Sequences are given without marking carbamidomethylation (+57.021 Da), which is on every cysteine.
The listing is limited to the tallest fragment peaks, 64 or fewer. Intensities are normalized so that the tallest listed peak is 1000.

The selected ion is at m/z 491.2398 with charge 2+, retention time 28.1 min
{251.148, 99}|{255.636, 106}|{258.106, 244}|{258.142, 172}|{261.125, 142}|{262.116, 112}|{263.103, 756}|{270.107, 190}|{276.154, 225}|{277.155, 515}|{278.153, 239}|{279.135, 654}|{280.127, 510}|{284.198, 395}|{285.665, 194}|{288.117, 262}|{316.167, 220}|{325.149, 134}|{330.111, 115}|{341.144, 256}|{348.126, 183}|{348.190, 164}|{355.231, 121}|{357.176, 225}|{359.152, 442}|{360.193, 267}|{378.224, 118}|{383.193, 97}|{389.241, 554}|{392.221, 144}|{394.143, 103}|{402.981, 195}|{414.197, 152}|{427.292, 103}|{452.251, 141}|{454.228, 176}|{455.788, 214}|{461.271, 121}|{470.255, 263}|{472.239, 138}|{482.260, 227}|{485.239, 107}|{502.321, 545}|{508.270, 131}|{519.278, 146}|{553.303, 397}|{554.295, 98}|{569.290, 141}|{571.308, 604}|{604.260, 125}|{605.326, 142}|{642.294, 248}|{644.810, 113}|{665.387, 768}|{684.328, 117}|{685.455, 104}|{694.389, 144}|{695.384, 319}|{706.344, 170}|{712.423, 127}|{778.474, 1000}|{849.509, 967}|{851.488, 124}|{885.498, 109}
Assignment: LVAADTMNF
ID confidence: 99%
Other candidates: nothing close
Modifications: none
Mass error: +1.4 ppm
Intensity explained: 30%
Backbone bonds with an ion: 5 of 8
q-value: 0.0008
Protein's organism: Myxococcus xanthus
Termini: one end was not made by the enzyme
Order taken from the database: L1-A3, N8-F9
Fragment annotation:
mz,ion
258.106,int AAD
262.116,y2-18
263.103,y2-17
270.107,int ADT-18
280.127,y2
284.198,b3
288.117,int ADT
355.231,b4
357.176,int VAAD
359.152,int AADT
394.143,y3-17
452.251,b5-18
470.255,b5
553.303,b6-18
571.308,b6
684.328,b7-18

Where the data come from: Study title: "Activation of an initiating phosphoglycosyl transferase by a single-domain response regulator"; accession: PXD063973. Sample organism: Myxococcus xanthus DK 1622. Sample conditions: strain: DK1622 background; material: cells. The digestion used trypsin. Instrument: Orbitrap Exploris 480 (fragmentation by HCD).